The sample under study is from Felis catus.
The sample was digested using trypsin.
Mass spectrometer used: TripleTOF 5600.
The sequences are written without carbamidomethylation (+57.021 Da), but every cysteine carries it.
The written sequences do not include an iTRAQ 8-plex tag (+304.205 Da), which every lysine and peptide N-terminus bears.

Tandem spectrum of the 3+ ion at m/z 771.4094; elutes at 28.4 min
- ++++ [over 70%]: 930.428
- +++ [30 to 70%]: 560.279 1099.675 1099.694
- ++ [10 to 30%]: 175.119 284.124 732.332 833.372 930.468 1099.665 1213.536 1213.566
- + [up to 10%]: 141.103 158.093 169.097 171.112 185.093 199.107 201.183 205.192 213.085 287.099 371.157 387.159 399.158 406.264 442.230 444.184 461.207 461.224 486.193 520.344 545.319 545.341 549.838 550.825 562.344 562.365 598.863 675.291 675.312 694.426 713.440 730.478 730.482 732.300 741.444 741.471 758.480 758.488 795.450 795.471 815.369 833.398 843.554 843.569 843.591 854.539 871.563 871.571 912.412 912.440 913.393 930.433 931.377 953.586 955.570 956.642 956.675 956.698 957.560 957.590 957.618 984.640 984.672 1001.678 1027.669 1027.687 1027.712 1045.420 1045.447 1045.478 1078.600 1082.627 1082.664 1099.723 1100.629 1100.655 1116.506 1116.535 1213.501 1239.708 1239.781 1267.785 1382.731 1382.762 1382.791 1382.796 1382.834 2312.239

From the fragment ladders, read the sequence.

With m/z 771.4094 and charge 3+, the precursor has a neutral mass of 2311.206 Da.

Reading from the C-terminal end, the y series starts at water plus a proton (19.018):
y1 175.119: +156.101 = R
y 461.207: +286.088 = a stretch that the mass alone does not identify
y 560.279: +99.072 = V
y 675.312: +115.033 = D
y 732.332: +57.020 = G
y 833.372: +101.040 = T
y 930.428: +97.056 = P
y 1045.447: +115.019 = D
y 1213.536: +168.089 = a gap that may be A + P (this step gives no order)
Mass difference, last y ion to MH+: 1098.68 = a stretch that the mass alone does not identify

b ions, from the N-terminus, starting at a proton (1.007):
b1 406.264: +405.257 = T with the terminal +304.21
b2 562.365: +156.101 = R
b4 758.480: +196.115 = a gap that may be P + V (this step gives no order)
b5 871.563: +113.083 = L/I
b6 984.640: +113.077 = L/I
b7 1099.675: +115.035 = D
b 1382.796: +283.121 = a gap that may be P + W (this step gives no order)

The steps fix TR<196.115>LLD<168.089>DPTGDV<286.088>R, where a mass stands for residues that they leave open. Each L may be isoleucine.

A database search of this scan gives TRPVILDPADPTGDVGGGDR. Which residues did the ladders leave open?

PV accounts for the 196.115 gap (calc. 196.121).
PA accounts for the 168.089 gap (calc. 168.090).
GGGD accounts for the 286.088 gap (calc. 286.091).
Peptide mass: 2311.207 Da (calculated).

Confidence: confident
Fragment ions:
| m/z | ion |
|---|---|
| 930.428 | y(10) |
| 1099.675 | b(7) |
| 560.279 | y(6) |
| 732.332 | y(8) |
| 284.124 | int(DPA) |
| 833.372 | y(9) |
| 1213.536 | y(13) |
| 175.119 | y(1) |
| 984.640 | b(6) |
| 1382.796 | b(10) |
| 371.157 | int(DPTG) |
| 461.207 | y(5) |
| 741.444 | b(4)-NH3 |
| 1045.447 | y(11) |
| 871.563 | b(5) |
| 843.569 | a(5) |
| 545.341 | b(2)-NH3 |
| 444.184 | y(5)-NH3 |
| 912.412 | y(10)-H2O |
| 562.365 | b(2) |
| 854.539 | b(5)-NH3 |
| 758.480 | b(4) |
| 1082.664 | b(7)-NH3 |
| 675.312 | y(7) |
| 913.393 | y(10)-NH3 |
| 141.103 | int(PA-CO) |
| 169.097 | int(PA) |
| 598.863 | b(8)(2+) |
| 171.112 | int(PT-CO) |
| 199.107 | int(PT) |
| 213.085 | int(DP) |
| 1116.506 | y(12) |
| 1239.781 | a(9) |
| 185.093 | int(DP-CO) |
| 387.159 | y(4)-NH3 |
| 406.264 | b(1) |
| 815.369 | y(9)-H2O |
| 158.093 | y(1)-NH3 |
| 287.099 | int(GGGD) |
| 1267.785 | b(9) |